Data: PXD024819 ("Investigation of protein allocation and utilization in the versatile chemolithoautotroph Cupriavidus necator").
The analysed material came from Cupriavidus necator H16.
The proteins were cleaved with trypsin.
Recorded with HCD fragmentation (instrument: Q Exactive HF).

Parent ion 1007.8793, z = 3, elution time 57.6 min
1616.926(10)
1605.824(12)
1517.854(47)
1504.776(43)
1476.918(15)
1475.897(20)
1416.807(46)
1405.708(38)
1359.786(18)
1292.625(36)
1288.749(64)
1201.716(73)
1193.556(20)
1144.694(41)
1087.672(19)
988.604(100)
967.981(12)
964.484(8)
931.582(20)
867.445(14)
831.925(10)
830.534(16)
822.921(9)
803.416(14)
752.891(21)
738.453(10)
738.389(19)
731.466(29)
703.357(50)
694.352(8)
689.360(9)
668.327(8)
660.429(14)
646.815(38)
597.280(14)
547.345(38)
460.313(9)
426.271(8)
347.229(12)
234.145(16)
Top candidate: GGVDGPVRPGDGEVLVTGASGGVGTVAISLLSK - 0.99
Theoretical neutral mass: 3020.6142 Da | Error: +0.6 ppm | Share of listed intensity explained: 92% | Bonds covered: 20 of 32 | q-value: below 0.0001 | From protein: Alcohol dehydrogenase (H16_A3330, Q0K6H2) | Position in protein: 144-176 | Species: Cupriavidus necator | Measured neutral mass: 3020.616 Da
Ion assignments:
  234.145 y(2)
  347.229 y(3)
  460.313 y(4)
  547.345 y(5)
  660.429 y(6)
  731.466 y(7)
  830.534 y(8)
  931.582 y(9)
  988.604 y(10)
  1087.672 y(11)
  1144.694 y(12)
  1201.716 y(13)
  1288.749 y(14)
  1359.786 y(15)
  1416.807 y(16)
  1517.854 y(17)
  1616.926 y(18)
  738.389 b(8)
  1193.556 b(13)
  597.280 b(13)(2+)
  1292.625 b(14)
  646.815 b(14)(2+)
  1405.708 b(15)
  703.357 b(15)(2+)
  1504.776 b(16)
  752.891 b(16)(2+)
  1605.824 b(17)
  803.416 b(17)(2+)
  831.925 b(18)(2+)
  867.445 b(19)(2+)
  967.981 b(22)(2+)
  694.352 b(15)-H2O(2+)
  822.921 b(18)-H2O(2+)